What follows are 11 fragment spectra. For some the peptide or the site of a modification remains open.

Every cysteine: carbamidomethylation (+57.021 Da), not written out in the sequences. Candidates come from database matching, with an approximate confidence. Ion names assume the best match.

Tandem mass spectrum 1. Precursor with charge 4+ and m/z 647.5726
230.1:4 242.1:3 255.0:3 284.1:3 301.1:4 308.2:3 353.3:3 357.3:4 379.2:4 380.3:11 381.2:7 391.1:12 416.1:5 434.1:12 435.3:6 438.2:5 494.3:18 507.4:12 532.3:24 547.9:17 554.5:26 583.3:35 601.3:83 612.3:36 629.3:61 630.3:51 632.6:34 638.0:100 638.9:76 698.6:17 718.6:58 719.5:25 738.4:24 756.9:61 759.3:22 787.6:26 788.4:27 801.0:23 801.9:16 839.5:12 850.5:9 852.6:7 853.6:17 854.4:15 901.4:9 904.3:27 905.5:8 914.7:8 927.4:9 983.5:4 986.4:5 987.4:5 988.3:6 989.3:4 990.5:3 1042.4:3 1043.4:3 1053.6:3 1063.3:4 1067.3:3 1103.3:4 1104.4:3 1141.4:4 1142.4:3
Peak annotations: 494.3 -> y4; 759.3 -> y6 +HQ; 380.3 -> y6 2+; 738.4 -> y12 2+; 927.4 -> y15 2+ +FK(+4.03)V; 718.6 -> y17 3+ +YH; 839.5 -> y20 3+ +DK(+4.03)D; 434.1 -> b4; 507.4 -> b8 2+; 850.5 -> b14 2+; 983.5 -> b16 2+ +EH; 301.1 -> b3-H2O
Rank 1: ADK(+4.03)DYHFK(+4.03)VDNDENEHQLSLR(+6.02), 0.99

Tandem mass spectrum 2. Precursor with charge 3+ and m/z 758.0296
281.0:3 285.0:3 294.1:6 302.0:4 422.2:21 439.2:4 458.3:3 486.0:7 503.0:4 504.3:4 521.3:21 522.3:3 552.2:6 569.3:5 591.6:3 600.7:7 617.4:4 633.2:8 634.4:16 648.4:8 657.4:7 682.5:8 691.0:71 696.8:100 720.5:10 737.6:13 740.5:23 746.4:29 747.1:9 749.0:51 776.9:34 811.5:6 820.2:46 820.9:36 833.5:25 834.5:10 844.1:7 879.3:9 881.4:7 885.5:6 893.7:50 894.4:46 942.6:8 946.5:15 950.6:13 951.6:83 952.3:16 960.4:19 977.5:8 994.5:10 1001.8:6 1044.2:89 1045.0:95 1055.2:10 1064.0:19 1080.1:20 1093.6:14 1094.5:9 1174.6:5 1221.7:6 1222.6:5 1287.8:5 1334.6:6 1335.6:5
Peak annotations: 458.3 -> y3 +CFK(+4.03); 833.5 -> y6 +LFD; 820.2 -> y13 2+; 893.7 -> y14 2+ +F; 951.6 -> y15 2+ +D; 1044.2 -> y16 2+ +W; 696.8 -> y16 3+; 1080.1 -> y17 2+ +A; 633.2 -> b5; 946.5 -> b8 +SPE; 811.5 -> y13-H2O 2+; 942.6 -> y15-H2O 2+; 776.9 -> y12 2+ or b13 2+; 834.5 -> y6 13C
Rank 1: LAWDFSPEQLDHLFDCFK(+4.03), 0.99

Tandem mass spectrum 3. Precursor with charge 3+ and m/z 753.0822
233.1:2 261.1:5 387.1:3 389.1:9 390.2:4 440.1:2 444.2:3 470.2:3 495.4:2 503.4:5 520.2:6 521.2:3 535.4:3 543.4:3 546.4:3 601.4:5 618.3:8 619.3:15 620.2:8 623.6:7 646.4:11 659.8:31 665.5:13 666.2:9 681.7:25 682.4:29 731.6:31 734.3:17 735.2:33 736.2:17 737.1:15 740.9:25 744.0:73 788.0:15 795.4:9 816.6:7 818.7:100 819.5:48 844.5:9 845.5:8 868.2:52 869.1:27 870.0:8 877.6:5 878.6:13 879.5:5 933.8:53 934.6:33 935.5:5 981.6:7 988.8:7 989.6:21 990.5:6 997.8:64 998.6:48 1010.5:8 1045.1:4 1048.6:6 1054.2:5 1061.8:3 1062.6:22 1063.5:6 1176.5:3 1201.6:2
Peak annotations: none made
Rank 1: none found

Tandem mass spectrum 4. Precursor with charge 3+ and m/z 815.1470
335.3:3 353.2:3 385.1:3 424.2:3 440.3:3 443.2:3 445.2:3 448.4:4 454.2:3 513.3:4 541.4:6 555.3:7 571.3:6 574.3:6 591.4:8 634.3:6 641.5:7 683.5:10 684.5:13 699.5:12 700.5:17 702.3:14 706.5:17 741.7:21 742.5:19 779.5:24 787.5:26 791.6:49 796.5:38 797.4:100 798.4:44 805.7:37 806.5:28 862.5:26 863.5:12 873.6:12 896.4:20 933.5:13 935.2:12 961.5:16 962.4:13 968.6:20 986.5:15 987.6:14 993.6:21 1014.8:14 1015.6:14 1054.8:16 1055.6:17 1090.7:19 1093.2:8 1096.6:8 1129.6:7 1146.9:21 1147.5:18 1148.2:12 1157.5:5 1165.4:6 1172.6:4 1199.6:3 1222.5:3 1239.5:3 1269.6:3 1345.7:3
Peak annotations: 335.3 -> y3 +AIK(+4.03); 448.4 -> y4 +L; 862.5 -> y8; 961.5 -> y9 +V; 541.4 -> b5; 591.4 -> b11 2+; 706.5 -> b13 2+ +TE; 791.6 -> b15 2+ +AV; 1090.7 -> b21 2+; 1147.5 -> b22 2+ +I; 1096.6 -> y21-H2O 2+; 863.5 -> y8 13C
Rank 1: TK(+4.03)VHAELADVLTEAVVDSILAIK(+4.03), 0.99

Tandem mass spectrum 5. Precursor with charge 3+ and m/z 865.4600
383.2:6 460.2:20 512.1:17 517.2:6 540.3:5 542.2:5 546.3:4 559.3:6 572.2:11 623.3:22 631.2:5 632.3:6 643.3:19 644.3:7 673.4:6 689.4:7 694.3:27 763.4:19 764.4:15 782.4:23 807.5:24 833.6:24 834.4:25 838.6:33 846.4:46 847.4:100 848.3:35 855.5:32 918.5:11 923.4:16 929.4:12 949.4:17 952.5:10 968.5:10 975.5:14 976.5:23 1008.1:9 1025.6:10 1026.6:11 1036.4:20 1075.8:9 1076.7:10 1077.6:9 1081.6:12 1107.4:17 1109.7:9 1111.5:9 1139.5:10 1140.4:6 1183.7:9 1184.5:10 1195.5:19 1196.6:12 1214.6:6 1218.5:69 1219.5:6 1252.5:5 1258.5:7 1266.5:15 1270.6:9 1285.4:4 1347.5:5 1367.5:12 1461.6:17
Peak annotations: 846.4 -> y7; 572.2 -> y10 2+ +AIL; 1258.5 -> y11 +D; 833.6 -> b7; 540.3 -> b9 2+ +VF
Rank 1: YKVQLSNVFGTVDAILDVEIQDK, 0.20 or SLAGNTVYLLTITNPSQTPQEAAAK(+6.02), 0.20
The evidence is split between these peptides.

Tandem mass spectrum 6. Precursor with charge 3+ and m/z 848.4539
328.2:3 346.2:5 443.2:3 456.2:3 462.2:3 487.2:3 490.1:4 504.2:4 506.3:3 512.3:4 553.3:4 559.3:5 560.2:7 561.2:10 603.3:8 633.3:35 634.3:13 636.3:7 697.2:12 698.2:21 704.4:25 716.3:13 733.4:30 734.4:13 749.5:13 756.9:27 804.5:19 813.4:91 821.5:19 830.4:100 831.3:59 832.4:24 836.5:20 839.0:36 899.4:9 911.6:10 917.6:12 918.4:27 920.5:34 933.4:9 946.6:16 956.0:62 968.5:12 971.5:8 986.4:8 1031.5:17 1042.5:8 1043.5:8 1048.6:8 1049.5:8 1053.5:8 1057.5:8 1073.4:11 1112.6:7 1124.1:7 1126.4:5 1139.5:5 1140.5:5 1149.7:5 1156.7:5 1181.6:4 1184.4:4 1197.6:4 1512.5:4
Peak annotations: 633.3 -> y5; 704.4 -> y6 +A; 918.4 -> y8 +DV; 1031.5 -> y9 +I; 968.5 -> y17 2+; 899.4 -> b7; 986.4 -> b8 +S; 1073.4 -> b9 +S; 1512.5 -> b13; 756.9 -> b13 2+; 813.4 -> b14 2+ +I; 920.5 -> b16 2+ +DV; 956.0 -> b17 2+ +A; 1112.6 -> y10-H2O; 698.2 -> b12-H2O 2+; 804.5 -> b14-H2O 2+; 911.6 -> b16-H2O 2+; 634.3 -> y5 13C
Rank 1: LFSFLYQSSPDQVIDVAPELLR(+6.02), 0.90

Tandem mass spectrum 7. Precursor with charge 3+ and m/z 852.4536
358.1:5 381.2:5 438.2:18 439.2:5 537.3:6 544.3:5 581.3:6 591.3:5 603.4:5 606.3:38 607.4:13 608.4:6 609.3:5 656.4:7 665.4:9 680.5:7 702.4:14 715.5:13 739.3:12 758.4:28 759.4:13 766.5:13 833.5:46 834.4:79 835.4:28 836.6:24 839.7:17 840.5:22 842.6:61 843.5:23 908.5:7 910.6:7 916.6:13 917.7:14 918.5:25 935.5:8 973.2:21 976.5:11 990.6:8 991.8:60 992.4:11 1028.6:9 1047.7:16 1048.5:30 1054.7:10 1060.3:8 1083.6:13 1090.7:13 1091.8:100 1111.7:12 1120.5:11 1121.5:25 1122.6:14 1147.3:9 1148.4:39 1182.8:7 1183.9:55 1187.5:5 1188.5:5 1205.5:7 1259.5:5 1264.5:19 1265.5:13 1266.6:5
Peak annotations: 758.4 -> y6; 918.5 -> y15 2+; 991.8 -> y16 2+ +F; 1048.5 -> y17 2+ +L; 1091.8 -> y18 2+ +S; 1148.4 -> y19 2+ +I; 1183.9 -> y20 2+ +A; 842.6 -> b15 2+; 973.2 -> b17 2+ +NF; 702.4 -> b7-H2O; 833.5 -> b15-H2O 2+; 759.4 -> y6 13C
Rank 1: STAISLFYELSENDLNFIK(+4.03)QSK(+4.03), 0.90

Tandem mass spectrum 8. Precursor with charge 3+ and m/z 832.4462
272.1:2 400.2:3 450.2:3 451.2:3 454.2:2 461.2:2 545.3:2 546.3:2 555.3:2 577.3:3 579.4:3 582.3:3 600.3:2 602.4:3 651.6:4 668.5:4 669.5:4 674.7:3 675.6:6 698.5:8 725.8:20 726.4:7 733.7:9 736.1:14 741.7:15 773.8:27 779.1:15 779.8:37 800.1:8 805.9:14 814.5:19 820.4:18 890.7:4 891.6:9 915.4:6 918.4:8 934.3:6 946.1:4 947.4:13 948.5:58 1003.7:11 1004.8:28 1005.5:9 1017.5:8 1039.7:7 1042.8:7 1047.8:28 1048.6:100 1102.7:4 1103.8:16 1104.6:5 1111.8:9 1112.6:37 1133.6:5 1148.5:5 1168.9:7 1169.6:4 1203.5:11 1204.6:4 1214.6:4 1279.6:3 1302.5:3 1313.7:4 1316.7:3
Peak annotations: 698.5 -> y13 2+; 733.7 -> y14 2+ +A; 891.6 -> y16 2+ +EW; 948.5 -> y17 2+ +N; 1004.8 -> y18 2+ +I; 1048.6 -> y19 2+ +S; 1112.6 -> y20 2+ +Q; 779.8 -> y21 3+ +L; 272.1 -> b3 +SAL; 400.2 -> b4 +Q; 600.3 -> b6 +SI; 1103.8 -> y20-H2O 2+; 582.3 -> b6-H2O; 800.1 -> b15-H2O 2+
Rank 1: SALQSINEWAAQTTDGK(+4.03)LPEVTK(+4.03), 0.90

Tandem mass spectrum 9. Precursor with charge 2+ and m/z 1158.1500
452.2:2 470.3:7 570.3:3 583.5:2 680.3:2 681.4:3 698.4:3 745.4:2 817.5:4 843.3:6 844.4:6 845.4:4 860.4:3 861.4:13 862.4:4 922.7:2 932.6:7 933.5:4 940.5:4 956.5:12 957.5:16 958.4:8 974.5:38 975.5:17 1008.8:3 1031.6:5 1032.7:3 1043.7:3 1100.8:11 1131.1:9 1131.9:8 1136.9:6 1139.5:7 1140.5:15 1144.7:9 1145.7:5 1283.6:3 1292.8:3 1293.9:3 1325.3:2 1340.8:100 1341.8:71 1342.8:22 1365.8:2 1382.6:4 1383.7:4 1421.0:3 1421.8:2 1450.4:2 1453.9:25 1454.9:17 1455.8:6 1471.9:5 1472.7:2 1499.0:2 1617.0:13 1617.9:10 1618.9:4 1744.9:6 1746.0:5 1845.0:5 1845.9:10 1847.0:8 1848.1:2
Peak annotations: 470.3 -> y4; 583.5 -> y5 +L; 817.5 -> y7 +SF; 932.6 -> y8 +D; 1031.6 -> y9 +V; 1144.7 -> y10 +L; 1340.8 -> y12 +PV; 1453.9 -> y13 +I; 1617.0 -> y14 +Y; 1744.9 -> y15 +Q; 1845.9 -> y16 +T; 1008.8 -> y18 2+ +GL; 1100.8 -> y20 2+ +PS; 570.3 -> b6; 698.4 -> b7 +Q; 861.4 -> b8 +Y; 974.5 -> b9 +I; 1283.6 -> b12 +PVL; 1845.0 -> b17; 452.2 -> b5-NH3; 680.3 -> b7-H2O; 681.4 -> b7-NH3; 843.3 -> b8-H2O; 844.4 -> b8-NH3; 956.5 -> b9-H2O; 957.5 -> b9-NH3; 1365.8 -> b13-NH3; 845.4 -> b8-NH3 13C; 862.4 -> b8 13C; 933.5 -> y8 13C; 958.4 -> b9-NH3 13C; 975.5 -> b9 13C; 1032.7 -> y9 13C; 1145.7 -> y10 13C; 1341.8 -> y12 13C; 1454.9 -> y13 13C; 1617.9 -> y14 13C; 1746.0 -> y15 13C; 1847.0 -> y16 13C
Rank 1: NPSGLTQYIPVLVDSFLPLLK with an M+1 precursor, 0.30 or NPSGLTQ(+0.98)YIPVLVDSFLPLLK, 0.05

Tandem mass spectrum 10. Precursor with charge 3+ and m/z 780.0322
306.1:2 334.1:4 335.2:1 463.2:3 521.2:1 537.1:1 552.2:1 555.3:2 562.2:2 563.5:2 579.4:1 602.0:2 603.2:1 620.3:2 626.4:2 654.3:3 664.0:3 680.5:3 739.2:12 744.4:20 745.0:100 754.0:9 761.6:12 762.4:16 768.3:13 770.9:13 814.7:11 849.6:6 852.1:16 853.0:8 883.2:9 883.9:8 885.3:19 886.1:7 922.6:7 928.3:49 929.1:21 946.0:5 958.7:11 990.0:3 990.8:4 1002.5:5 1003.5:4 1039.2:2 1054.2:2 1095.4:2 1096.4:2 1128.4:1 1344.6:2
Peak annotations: none made
Rank 1: unidentified

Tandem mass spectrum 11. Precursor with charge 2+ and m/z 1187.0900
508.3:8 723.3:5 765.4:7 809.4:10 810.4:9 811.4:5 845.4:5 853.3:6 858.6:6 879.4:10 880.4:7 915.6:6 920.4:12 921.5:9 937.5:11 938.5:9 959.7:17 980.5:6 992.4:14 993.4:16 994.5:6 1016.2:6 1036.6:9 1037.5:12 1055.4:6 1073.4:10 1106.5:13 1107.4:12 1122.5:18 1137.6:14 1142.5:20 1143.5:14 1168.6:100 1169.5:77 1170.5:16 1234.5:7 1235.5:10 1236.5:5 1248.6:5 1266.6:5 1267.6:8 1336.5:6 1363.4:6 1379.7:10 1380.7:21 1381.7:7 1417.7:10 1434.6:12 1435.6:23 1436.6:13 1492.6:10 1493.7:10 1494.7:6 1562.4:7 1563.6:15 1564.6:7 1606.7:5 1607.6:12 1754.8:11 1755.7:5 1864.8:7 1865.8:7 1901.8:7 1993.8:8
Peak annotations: 1267.6 -> y11; 765.4 -> b6; 879.4 -> b7 +N; 992.4 -> b8 +L; 1106.5 -> b9 +N; 1234.5 -> b10 +Q; 1434.6 -> b12 +TV; 1122.5 -> y10-NH3; 1417.7 -> b12-NH3; 880.4 -> b7 13C
Rank 1: HFGEFFNLNQTVQSTIEDIK(+6.02), 0.90

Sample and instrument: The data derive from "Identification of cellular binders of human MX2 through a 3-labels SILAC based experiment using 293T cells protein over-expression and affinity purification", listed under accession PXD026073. The sample under study is from Homo sapiens. SILAC-labelled 293T cells transfected with tagged constructs; streptavidin affinity purification; pooled samples on SDS-PAGE, in-gel trypsin digestion; nanoLC C18 reversed phase, Orbitrap Velos Pro, data-dependent Top20 CID. Peptides were generated by digestion with trypsin. The peptides were measured on LTQ Orbitrap Velos. The fragment scans are low resolution (about ±0.5 m/z).